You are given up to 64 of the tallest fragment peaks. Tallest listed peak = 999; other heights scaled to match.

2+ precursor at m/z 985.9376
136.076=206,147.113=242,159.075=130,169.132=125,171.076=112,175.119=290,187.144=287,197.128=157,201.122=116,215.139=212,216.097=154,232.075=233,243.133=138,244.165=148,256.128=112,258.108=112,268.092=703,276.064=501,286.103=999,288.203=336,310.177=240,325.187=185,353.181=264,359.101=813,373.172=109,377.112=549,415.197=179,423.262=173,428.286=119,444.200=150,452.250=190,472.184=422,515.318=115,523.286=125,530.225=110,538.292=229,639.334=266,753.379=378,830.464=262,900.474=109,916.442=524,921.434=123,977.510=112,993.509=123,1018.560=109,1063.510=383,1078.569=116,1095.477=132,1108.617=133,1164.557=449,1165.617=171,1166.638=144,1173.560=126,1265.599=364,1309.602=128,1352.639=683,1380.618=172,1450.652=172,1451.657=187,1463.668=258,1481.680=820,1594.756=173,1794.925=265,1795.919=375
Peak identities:
y1 +K 147.113
y2 +Y 310.177
y3 +L 423.262
y4 +D 538.292
y5 +T 639.334
y6 +N 753.379
y7 +Y 916.442
y8 +F 1063.510
y9 +T 1164.557
y10 +T 1265.599
y11 +S 1352.639
y12 +E 1481.680
y13 +I 1594.756
b2 +N[Deamidated]C[Carbamidomethyl] 276.064
b3 +T 377.112
y12-H2O 1463.668
b3-H2O 359.101
b4-H2O 472.184
int TI-CO 187.144
int TI-H2O 197.128
int TI 215.139
int NT 216.097
int IE 243.133
imm. Y 136.076
Assignment: N[Deamidated]C[Carbamidomethyl]TIESTTFYNTDLYK
Estimated probability: 0.99
Lower-ranked matches: none found
Modifications: deamidation on N1 and carbamidomethylation on C2
Chemical formula: C86H127N19O32S
Mass error: -0.4 ppm
Backbone bonds with an ion: 14 of 15
Species: Mus musculus
Precursor neutral mass: 1969.861 Da

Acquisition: Sample source (organism): Mus musculus. The sample: genotype: wild type. Protease used: trypsin. Instrument = Q Exactive Plus; fragmentation = HCD.